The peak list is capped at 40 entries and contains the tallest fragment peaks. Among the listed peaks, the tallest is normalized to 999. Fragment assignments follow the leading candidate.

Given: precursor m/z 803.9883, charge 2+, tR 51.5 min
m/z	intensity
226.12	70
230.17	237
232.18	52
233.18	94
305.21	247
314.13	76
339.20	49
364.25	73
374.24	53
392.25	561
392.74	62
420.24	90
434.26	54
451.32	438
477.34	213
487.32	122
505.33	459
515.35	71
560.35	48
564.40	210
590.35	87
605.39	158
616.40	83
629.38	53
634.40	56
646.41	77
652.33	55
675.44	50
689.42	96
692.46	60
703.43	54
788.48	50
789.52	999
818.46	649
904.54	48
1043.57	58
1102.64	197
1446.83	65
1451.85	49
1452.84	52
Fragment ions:
451.32	y1
564.40	y2
692.46	y3
789.52	y4
904.54	y5
1102.64	y7
392.25	b1
505.33	b2
703.43	b4
818.46	b5
1043.57	b7
675.44	y3-17
487.32	b2-18
364.25	a1
477.34	a2
226.12	internal PQ
314.13	internal PTD
339.20	internal PQL
652.33	internal PTDPQL
305.21	intact tag
Rank 1: [+304.2071]-SLPTDPQLK[+304.2071] [99%]
Chemical formula: C60[13C]14H125N13[15N]4O21
Calculated mass: 1605.9587 Da
Mass error: +2.1 ppm
Explained intensity: 75%
Cleavages seen: 7 of 8
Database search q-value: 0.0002

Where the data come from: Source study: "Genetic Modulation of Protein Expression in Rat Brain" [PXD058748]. organism=Rattus norvegicus. Conditions of this sample: material: whole brain. The protease used was trypsin. Fragmentation: HCD; instrument: Orbitrap Fusion.